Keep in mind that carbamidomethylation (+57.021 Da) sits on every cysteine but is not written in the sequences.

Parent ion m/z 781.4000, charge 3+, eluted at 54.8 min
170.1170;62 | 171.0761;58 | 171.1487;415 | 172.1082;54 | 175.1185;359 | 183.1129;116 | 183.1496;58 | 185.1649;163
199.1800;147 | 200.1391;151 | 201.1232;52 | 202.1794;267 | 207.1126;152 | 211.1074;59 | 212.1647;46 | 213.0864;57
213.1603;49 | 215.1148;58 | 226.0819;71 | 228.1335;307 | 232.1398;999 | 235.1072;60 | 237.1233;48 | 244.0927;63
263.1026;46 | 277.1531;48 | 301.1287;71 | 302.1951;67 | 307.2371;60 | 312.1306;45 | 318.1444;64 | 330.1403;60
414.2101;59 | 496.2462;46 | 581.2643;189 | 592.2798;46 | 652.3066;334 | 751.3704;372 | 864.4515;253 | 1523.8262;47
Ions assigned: {"175.1185": "y1", "232.1398": "y2", "581.2643": "y5", "652.3066": "y6", "751.3704": "y7", "864.4515": "y8", "228.1335": "b2", "414.2101": "b3", "215.1148": "y2-NH3", "330.1403": "y3-NH3", "318.1444": "y6-NH3++", "211.1074": "b2-NH3", "200.1391": "a2", "185.1649": "internal-IV-CO", "207.1126": "internal-SF-CO", "213.1603": "internal-IV", "226.0819": "internal-EN-H2O", "235.1072": "internal-SF", "244.0927": "internal-EN", "263.1026": "internal-FD", "277.1531": "internal-YL", "301.1287": "internal-NW"}
Proposed sequence: LNWATYLASTENIIVASFDGR as its M+1 isotope
Confidence in the match: high, 90%
Alternative assignments: none in contention
Modifications: none
Calculated monoisotopic mass: 2340.1750 Da
Intensity explained: 70%
Protein's organism: Homo sapiens

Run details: The sample was prepared from Homo sapiens. Experimental condition: material: urinary exosomes. The protein sample was treated with trypsin for digestion. Which fragmentation method? HCD.